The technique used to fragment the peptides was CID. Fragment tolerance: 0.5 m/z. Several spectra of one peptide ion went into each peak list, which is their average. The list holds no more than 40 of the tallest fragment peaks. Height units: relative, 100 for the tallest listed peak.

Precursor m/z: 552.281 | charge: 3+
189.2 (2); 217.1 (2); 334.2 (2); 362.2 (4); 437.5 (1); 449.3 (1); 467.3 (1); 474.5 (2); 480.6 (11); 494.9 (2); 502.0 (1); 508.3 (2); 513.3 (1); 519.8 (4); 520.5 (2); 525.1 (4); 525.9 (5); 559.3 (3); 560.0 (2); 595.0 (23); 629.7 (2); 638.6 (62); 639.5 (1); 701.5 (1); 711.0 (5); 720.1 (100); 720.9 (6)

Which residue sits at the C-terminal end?
Lysine, i.e. K.

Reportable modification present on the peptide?
No reportable modification.

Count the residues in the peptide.
15 residues in total.

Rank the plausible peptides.
DTYSAEDTATAILRK
Reliability: very strong, 99%
Lower-ranked matches: none in contention

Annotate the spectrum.
189.2	a2
217.1	b2
362.2	b3-H2O
480.6	y13^3
494.9	y9^2
559.3	y10^2
595.0	y11^2
638.6	y12^2
711.0	y13-H2O^2
720.1	y13^2

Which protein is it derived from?
Cell division cycle protein 48 (cdc48, Q9P3A7), residues 25 to 39.

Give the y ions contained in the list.
y9, y10, y11, y12 and y13.

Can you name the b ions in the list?
b2.

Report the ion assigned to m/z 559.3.
m/z 559.3 represents y10^2, namely the last 10 residues (EDTATAILRK), charge 2+.